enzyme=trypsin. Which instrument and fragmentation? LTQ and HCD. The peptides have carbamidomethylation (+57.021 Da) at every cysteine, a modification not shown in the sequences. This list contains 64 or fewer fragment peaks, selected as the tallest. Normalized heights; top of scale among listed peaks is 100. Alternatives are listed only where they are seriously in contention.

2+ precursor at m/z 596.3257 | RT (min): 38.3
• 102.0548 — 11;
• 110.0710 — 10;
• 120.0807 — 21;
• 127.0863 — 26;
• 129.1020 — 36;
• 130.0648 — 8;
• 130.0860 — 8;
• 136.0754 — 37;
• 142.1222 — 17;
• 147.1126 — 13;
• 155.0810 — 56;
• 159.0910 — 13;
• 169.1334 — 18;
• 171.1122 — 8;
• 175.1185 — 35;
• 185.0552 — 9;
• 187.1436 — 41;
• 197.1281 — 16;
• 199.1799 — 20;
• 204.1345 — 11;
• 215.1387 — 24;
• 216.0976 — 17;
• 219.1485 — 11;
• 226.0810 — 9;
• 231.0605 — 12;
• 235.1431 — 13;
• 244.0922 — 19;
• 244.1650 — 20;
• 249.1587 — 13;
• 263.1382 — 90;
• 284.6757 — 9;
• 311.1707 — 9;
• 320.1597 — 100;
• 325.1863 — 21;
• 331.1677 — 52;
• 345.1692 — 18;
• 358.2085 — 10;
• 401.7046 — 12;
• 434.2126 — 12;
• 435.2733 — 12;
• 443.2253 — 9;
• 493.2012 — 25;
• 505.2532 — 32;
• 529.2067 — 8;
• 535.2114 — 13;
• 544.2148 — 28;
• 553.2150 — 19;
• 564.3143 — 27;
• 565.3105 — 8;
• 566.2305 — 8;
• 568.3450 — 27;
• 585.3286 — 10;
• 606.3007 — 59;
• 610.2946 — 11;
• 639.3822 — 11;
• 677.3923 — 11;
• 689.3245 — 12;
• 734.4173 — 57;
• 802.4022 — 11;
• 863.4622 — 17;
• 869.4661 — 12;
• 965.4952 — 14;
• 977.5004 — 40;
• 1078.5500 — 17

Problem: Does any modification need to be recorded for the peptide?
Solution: None.

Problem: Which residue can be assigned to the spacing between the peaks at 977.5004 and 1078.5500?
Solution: That is a gap of 101.0496, so it matches threonine (T) (residue mass 101.0477).

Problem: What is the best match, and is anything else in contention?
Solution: {"LTNEGIEFLR": "90%"}

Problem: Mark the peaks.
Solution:
| m/z | ion |
|---|---|
| 102.0548 | imm E |
| 120.0807 | imm F |
| 175.1185 | y1 |
| 187.1436 | a2 |
| 197.1281 | b2-H2O |
| 215.1387 | b2 |
| 311.1707 | b3-H2O |
| 435.2733 | y3 |
| 564.3143 | y4 |
| 677.3923 | y5 |
| 734.4173 | y6 |
| 863.4622 | y7 |
| 977.5004 | y8 |
| 1078.5500 | y9 |

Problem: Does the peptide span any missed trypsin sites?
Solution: No missed cleavages.

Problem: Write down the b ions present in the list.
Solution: b2.

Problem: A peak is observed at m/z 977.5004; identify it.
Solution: The annotation at m/z 977.5004 is y8, which stands for the last 8 residues (NEGIEFLR), charge 1+.